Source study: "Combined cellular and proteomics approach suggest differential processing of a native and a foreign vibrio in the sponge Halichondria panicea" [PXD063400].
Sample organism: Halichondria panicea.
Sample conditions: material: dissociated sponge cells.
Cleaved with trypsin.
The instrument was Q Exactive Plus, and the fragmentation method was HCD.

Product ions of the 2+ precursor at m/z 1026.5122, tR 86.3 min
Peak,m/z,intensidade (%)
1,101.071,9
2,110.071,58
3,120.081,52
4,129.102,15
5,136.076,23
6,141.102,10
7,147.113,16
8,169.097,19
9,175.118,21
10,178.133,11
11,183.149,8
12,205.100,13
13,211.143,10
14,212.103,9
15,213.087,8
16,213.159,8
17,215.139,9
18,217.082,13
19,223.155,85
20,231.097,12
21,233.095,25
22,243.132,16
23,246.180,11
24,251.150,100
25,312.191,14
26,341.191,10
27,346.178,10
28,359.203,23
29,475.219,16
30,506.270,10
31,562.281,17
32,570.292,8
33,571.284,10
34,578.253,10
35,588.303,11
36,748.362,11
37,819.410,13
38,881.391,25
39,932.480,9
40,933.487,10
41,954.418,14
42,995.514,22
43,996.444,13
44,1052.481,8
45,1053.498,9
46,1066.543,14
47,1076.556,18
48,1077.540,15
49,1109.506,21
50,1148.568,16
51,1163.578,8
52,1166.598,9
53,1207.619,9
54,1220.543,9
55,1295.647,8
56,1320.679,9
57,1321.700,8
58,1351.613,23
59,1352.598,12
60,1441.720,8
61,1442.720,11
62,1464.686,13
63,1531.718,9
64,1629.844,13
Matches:
1) TMLELLNQLDGFDSGGDVK (strong, 90%)
Mods: none; Formula: C88H142N22O32S; Theoretical neutral mass: 2050.9881 Da; Precursor error: +10.6 ppm; Intensity explained: 27%; Backbone bonds with an ion: 10 of 18; Source protein: 26S proteasome regulatory subunit 4 (A0A3S8NUZ7); Position in protein: 310-328; Order not fixed by the main ion series: T1-M2, N7-Q8, L9-D10, G11-D13, S14-D17
Assigned peaks:
y1+ +K 147.11
y2+ +V 246.18
y6+ 562.28
y9+ +GFD 881.39
y11+ +LD 1109.51
y13+ +NQ 1351.61
y14+ +L 1464.69
b2+ +TM 233.10
b3+ +L 346.18
b4+ +E 475.22
b5+ +L 588.30
y1-H2O+ 129.10
y12-NH3+ 1220.54
b5-H2O+ 570.29
a2+ 205.10
imm. Q 101.07
imm. F 120.08